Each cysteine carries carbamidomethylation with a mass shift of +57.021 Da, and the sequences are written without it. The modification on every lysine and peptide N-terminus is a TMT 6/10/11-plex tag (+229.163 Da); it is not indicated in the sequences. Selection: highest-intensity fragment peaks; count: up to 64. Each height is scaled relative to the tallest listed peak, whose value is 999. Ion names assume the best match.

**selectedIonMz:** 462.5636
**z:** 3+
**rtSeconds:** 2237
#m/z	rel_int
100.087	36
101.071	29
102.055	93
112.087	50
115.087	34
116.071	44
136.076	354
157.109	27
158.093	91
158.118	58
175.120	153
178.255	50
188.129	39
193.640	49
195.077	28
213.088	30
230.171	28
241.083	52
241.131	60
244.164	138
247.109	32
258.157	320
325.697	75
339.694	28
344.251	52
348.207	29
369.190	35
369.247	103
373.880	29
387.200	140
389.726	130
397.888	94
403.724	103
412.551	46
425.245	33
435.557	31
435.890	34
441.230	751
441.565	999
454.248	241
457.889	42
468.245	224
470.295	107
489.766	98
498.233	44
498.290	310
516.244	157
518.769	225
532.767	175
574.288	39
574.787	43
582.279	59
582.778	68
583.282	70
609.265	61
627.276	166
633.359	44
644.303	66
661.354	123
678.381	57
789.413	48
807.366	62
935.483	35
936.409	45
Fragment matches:
175.120	y1 +R
193.640	b1++ +R
678.381	b3 +EY
339.694	b3++
403.724	b4++ +Q
935.483	b5 +E
468.245	b5++
532.767	b6++ +E
157.109	y1-H2O
158.093	y1-NH3
258.157	y2-CH4SO
387.200	y3-CH4SO
516.244	y4-CH4SO
644.303	y5-CH4SO
807.366	y6-CH4SO
936.409	y7-CH4SO
498.290	b2-NH3
661.354	b3-NH3
789.413	b4-NH3
441.230	parent-CH4SO+++
101.071	imm. Q
102.055	imm. E
112.087	imm. R-NH3
136.076	imm. Y
230.171	tag ion
441.565	parent-CH4SO+++ isotope
Ranked matches:
* REYQEEM(+15.99)R 0.99
Mods: oxidation on M7 | Error: +5.9 ppm | Explained intensity: 63% | Backbone bonds with an ion: 6 of 7 | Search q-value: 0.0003 | Taxon: Desulfitobacterium hafniense | Precursor neutral mass: 1384.669 Da | Residues whose order the peaks leave open: E2-Y3

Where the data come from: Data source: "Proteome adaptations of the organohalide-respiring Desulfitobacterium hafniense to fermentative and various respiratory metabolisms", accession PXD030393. Taxon: Desulfitobacterium hafniense DCB-2. Sample details: strain: DCB-2; material: cells; extract: OFF-Gel peptide fraction; fraction: 03. The digest was prepared with trypsin. The measurements used Orbitrap Fusion Lumos as the mass spectrometer and HCD for fragmentation.